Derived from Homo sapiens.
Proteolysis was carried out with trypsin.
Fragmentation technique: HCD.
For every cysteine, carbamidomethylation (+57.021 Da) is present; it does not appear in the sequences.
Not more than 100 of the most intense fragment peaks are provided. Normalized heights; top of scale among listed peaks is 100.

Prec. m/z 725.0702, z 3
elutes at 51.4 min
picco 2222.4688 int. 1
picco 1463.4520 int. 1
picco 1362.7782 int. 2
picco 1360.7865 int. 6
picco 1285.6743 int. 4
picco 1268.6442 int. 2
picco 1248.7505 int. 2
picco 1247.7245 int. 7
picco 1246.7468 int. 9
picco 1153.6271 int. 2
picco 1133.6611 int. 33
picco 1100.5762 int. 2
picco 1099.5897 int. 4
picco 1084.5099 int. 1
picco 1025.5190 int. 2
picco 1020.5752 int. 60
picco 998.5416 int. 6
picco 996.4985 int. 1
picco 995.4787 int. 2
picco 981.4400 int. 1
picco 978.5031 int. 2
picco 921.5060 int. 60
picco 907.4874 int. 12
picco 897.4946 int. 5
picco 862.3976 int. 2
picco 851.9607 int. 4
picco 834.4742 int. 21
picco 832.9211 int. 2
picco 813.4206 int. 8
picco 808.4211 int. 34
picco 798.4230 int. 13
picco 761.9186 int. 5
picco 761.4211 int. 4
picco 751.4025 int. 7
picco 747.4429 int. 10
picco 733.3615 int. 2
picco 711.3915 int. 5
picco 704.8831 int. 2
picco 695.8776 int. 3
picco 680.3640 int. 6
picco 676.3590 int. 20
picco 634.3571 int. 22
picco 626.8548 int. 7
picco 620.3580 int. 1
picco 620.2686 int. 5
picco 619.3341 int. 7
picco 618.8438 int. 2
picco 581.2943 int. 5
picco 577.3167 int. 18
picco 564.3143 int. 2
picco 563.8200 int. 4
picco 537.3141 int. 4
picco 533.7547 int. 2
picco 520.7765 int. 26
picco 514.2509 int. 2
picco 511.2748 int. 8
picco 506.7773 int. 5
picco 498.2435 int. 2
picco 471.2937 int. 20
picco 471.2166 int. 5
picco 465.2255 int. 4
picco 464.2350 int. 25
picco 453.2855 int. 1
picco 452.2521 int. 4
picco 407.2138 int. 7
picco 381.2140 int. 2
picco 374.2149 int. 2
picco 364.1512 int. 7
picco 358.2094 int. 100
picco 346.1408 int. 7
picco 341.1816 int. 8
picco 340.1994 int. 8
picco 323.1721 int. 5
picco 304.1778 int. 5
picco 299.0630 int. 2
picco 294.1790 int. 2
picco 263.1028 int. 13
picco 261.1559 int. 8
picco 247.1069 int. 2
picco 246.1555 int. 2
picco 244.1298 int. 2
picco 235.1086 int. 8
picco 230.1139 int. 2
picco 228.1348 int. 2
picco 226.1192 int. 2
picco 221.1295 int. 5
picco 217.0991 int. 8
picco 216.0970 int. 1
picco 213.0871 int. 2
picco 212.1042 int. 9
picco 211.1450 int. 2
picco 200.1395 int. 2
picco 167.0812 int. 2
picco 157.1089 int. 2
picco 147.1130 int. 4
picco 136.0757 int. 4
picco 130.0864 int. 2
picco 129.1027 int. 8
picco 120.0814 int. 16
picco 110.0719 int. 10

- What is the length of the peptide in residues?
  Peptide length = 19 residues.

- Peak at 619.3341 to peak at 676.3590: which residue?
  That is a gap of 57.0249, so it matches glycine (G) (residue mass 57.0215).

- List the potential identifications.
  RFPAFGHNLLVSSLYLPNK (99%)

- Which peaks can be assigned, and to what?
  y3+ (358.2094); y9+ (1020.5752); y8+ (921.5060); y10+ (1133.6611); b9++ (520.7765); b8++ (464.2350); y5+ (634.3571); y7+ (834.4742); y4+ (471.2937); b6+ (676.3590); b10++ (577.3167); F immonium (120.0814); y6+ (747.4429); H immonium (110.0719); int PN (212.1042); y11+ (1246.7468); b7+ (813.4206); y1-H2O+ (129.1027); y3-NH3+ (341.1816); y3-H2O+ (340.1994); y2+ (261.1559); b5+ (619.3341); b7++ (407.2138); b11++ (626.8548); y12+ (1360.7865); b14-NH3++ (761.9186); b2+ (304.1778); y1+ (147.1130); Y immonium (136.0757); b15++ (851.9607); y8-H2O++ (452.2521); b14-H2O++ (761.4211); y1-NH3+ (130.0864); int NL (228.1348); b13-H2O++ (704.8831); int NL-CO (200.1395); b10+ (1153.6271); int LP (211.1450); y2-NH3+ (244.1298); y4-H2O+ (453.2855)